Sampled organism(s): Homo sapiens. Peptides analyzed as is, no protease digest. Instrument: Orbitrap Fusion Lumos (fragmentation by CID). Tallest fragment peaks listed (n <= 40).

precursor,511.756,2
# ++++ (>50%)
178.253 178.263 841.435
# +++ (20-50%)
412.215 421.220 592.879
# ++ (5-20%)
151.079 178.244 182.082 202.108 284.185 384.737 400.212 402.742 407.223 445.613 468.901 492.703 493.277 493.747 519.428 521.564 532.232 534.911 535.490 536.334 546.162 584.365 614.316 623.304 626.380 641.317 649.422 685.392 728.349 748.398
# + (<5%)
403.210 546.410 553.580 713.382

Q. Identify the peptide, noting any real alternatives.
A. GRWPGSSLY [firm]

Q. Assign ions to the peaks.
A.
mz,ion
182.082,y1+
400.212,b3+
412.215,b8-H2O++
421.220,b8++
623.304,y6+
641.317,b6+
728.349,b7+
841.435,b8+

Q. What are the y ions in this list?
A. y1 and y6.

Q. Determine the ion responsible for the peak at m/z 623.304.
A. m/z 623.304 = y6+; the last 6 residues (PGSSLY), charge 1+.

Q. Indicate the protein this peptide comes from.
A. Delta(14)-sterol reductase LBR (LBR, Q14739), residues 14 to 22.